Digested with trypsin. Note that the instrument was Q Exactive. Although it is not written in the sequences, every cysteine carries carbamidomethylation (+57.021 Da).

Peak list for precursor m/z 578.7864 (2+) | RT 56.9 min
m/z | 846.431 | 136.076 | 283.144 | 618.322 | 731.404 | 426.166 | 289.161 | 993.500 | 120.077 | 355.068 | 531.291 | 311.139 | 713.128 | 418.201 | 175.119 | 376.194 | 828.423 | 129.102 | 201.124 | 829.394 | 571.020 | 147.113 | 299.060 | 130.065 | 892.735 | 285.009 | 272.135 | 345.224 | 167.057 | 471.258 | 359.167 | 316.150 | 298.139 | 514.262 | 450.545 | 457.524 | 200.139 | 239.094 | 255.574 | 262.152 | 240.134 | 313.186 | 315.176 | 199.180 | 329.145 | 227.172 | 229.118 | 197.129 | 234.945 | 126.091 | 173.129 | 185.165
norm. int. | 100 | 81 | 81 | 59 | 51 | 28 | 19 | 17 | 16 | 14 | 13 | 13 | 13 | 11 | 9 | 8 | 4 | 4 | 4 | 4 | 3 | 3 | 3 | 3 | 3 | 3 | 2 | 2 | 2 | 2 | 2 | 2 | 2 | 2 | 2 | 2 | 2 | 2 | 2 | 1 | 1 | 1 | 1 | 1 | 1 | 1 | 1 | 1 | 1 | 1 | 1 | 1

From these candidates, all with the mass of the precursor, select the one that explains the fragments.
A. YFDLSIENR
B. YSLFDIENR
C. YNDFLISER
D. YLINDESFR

Candidate A: YFDLSIENR. Matched b and y fragment ions: 10 for A, 5 for B, 2 for C and 2 for D.

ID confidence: 0.99
What each peak is: {"136.076": "imm. Y", "173.129": "int(LS-CO)", "175.119": "y1", "201.124": "int(LS)", "229.118": "int(DL)", "272.135": "y2-NH3", "283.144": "a2", "289.161": "y2", "298.139": "int(DLS-H2O)", "311.139": "b2", "316.150": "int(DLS)", "418.201": "y3", "426.166": "b3", "514.262": "y4-NH3", "531.291": "y4", "618.322": "y5", "731.404": "y6", "828.423": "y7-H2O", "846.431": "y7", "993.500": "y8"}